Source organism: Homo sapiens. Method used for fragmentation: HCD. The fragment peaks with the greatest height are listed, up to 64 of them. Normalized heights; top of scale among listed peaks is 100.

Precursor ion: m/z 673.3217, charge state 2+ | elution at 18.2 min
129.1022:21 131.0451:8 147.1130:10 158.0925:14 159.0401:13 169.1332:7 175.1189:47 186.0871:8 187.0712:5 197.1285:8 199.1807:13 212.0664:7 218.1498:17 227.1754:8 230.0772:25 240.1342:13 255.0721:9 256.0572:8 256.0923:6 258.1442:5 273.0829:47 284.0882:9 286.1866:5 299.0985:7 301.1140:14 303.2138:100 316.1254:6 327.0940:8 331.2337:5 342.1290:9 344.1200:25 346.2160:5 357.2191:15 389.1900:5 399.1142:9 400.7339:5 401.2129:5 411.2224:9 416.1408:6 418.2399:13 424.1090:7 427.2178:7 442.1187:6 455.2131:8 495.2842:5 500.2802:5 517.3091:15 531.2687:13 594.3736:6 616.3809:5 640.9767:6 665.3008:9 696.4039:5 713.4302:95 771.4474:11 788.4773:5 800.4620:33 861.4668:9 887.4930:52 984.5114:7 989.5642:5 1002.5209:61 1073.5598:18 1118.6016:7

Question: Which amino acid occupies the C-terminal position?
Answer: R (arginine).

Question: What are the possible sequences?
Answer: [Carbamyl]-DNADSSPVVDKR (very high)

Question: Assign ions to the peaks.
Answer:
y2	303.21
y6	713.43
y9	1002.52
y8	887.49
y1	175.12
b2	273.08
y7	800.46
b3	344.12
y10	1073.56
y6 2+	357.22
y4	517.31
internal NAD	301.11
y1-NH3	158.09
y3	418.24
b1	159.04
internal PVVD	411.22
b2-H2O	255.07
internal NA	186.09
b3-NH3	327.09
internal PV	197.13
b2-NH3	256.06
a1	131.05
y9-H2O	984.51
internal PV-CO	169.13
b4-NH3	442.12
a3	316.13
y5	616.38
y7 2+	400.73
y4-NH3	500.28
internal AD	187.07
y3-NH3	401.21
y2-NH3	286.19
y6-NH3	696.40

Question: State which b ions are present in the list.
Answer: b1, b2 and b3.

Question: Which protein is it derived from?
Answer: Kinectin (KTN1, Q86UP2), residues 238 to 249.

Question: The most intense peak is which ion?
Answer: Peak at m/z 303.2138, assigned y2: the last 2 residues (KR), charge 1+.

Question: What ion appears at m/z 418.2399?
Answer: The peak at m/z 418.2399 comes from y3, that is, the last 3 residues (DKR), charge 1+.